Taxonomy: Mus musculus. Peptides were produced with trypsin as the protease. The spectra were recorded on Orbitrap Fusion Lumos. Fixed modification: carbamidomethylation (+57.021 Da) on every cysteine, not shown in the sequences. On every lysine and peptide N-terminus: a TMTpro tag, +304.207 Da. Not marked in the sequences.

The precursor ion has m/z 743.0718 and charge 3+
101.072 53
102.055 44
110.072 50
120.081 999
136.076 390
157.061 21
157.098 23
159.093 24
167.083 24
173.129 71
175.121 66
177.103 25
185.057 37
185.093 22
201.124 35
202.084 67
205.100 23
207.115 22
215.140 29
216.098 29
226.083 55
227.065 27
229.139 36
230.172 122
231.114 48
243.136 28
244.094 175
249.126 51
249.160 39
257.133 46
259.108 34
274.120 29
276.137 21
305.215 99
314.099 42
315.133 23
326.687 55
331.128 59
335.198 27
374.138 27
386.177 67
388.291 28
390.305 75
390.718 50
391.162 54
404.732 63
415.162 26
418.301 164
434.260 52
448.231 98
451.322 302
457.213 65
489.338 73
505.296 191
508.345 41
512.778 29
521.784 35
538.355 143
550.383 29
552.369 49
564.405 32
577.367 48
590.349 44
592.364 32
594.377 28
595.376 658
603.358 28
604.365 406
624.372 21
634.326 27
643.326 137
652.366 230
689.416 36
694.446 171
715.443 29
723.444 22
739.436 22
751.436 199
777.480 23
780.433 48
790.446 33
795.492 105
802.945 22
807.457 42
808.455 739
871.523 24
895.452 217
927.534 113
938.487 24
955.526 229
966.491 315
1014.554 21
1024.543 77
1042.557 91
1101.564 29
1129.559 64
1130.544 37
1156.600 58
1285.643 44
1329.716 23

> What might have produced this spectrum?
IADFGFSNEFTVGSK
Probability correct: 99%
Other possibilities: none close

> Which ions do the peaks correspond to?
{"451.322": "y1", "538.355": "y2", "595.376": "y3", "694.446": "y4", "795.492": "y5", "418.301": "b1", "489.338": "b2", "604.365": "b3", "751.436": "b4", "808.455": "b5", "955.526": "b6", "1042.557": "b7", "1156.600": "b8", "1285.643": "b9", "577.367": "y3-H2O", "777.480": "y5-H2O", "790.446": "b5-H2O", "1024.543": "b7-H2O", "390.305": "a1", "723.444": "a4", "927.534": "a6", "157.098": "int(VG)", "173.129": "int(TV-CO)", "201.124": "int(TV)", "202.084": "int(SN)", "216.098": "int(NE-CO)", "226.083": "int(NE-H2O)", "231.114": "int(FT-H2O)", "244.094": "int(NE)", "249.126": "int(FT)", "331.128": "int(SNE)", "391.162": "int(NEF)", "102.055": "Imm-E", "120.081": "Imm-F", "305.215": "cleaved tag"}

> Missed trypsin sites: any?
No, none.

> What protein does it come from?
MAP/microtubule affinity-regulating kinase 3 (Mark3, Q03141), residues 194 to 208.

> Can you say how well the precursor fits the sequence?
Calc. m/z 743.0679, error +5.3 ppm.